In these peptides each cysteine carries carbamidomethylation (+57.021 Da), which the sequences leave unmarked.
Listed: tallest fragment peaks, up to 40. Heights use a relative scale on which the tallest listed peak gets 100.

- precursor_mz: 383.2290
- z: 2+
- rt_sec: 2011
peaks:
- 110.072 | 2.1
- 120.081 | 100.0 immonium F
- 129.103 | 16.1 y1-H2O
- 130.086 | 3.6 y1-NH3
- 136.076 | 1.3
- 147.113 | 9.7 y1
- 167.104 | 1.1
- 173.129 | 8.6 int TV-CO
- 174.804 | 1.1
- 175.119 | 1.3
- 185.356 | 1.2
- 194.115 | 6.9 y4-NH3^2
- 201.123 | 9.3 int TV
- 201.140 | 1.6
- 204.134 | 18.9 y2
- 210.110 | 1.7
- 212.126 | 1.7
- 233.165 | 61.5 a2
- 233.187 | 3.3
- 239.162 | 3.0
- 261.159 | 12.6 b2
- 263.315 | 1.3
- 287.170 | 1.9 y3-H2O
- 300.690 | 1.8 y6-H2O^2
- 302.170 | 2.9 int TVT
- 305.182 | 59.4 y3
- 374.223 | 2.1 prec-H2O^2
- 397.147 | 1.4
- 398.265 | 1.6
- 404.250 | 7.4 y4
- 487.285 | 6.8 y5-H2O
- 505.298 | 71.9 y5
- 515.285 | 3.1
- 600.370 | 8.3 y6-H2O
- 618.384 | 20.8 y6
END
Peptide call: FLTVTGK
Certainty: 99%
Competing matches: none
Calculated monoisotopic mass: 764.4432 Da; Precursor mass error: +0.3 ppm; Intensity explained: 94%; Bonds covered: 6 of 6; Protein: DNA replication licensing factor MCM4 (MCM4, P33991); Taxon: Homo sapiens

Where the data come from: organism=Homo sapiens. Precursor fragmentation: HCD.